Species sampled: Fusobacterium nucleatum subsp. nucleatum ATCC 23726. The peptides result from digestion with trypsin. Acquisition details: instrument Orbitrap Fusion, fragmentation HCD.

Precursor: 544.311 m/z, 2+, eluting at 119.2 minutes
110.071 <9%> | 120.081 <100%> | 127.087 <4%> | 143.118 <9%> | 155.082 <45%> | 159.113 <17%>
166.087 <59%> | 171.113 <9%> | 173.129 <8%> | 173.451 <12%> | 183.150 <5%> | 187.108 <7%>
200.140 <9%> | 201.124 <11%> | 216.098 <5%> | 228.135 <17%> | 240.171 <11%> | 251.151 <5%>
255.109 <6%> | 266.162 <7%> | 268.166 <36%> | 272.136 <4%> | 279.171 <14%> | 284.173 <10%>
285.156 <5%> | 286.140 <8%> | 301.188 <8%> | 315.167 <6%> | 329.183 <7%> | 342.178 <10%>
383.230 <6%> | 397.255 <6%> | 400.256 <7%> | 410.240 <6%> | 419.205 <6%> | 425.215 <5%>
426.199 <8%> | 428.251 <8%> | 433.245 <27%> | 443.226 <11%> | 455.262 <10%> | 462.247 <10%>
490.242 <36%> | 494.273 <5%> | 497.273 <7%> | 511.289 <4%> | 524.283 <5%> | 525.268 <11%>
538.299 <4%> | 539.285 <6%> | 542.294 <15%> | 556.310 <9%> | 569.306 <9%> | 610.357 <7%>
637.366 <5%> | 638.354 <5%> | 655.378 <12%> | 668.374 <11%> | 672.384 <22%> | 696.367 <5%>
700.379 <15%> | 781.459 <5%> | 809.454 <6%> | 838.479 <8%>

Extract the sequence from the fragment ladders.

The precursor m/z of 544.311 at charge 2+ translates to a neutral mass of 1086.607 Da.

y series, reading in from the C-terminus, initial value water plus a proton (19.018):
y1 166.087: +147.069 = F
y2 279.171: +113.084 = L/I
y4 433.245: +154.074 = tentatively G + P, order unknown
Delta (MH+ - last y): 654.37 = an unresolved gap

Beginning at a proton (1.007), read the b ions from the N-terminus:
b2 201.124: +200.117 = tentatively L/I + S, or T + V, order unknown
b ion 315.167: +114.043 = a mass that would fit N, or G + G
b ion 428.251: +113.084 = L/I
b ion 542.294: +114.043 = N
b ion 655.378: +113.084 = L/I
b ion 809.454: +154.076 = tentatively G + P, order unknown
What remains between the final b ion and the whole peptide (MH+, less water)? 260.15 = tentatively F + L/I, order unknown

The steps fix (200.117 Da)(114.043 Da)LNL(154.076 Da)LF, where a mass stands for residues that they leave open. L = Leu or Ile.

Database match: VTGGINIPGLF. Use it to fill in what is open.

The gap of 200.117 is VT, calculated 200.116.
The gap of 114.043 is GG, calculated 114.043.
The gap of 154.076 is PG, calculated 154.074.
Its calculated mass is 1086.607 Da, and the precursor gives 1086.607.

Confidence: secure
Peak labels: imm(F) 120.08 | y1 166.09 | internal IPG 268.17 | y4 433.25 | internal GGI 228.14 | b6 542.29 | y2 279.17 | b7 655.38 | b6-NH3 525.27 | b2 201.12 | internal GGIN 342.18 | b5 428.25 | a2 173.13 | internal TGGI 329.18 | a5 400.26 | b4 315.17 | b5-H2O 410.24 | b9 809.45 | internal TGG 216.10 | b6-H2O 524.28 | b7-NH3 638.35 | internal GIN 285.16 | b7-H2O 637.37
Looks chimeric with: DRFAPIFSVADLGIVGDLHK (4+, m/z 543.30): b2 272.14 | y2 284.17 | y3 397.26 | b3 419.21 | b4 490.24 | y5 569.31 | y6 668.37 | b6 700.38 | y7 781.46 | y8 838.48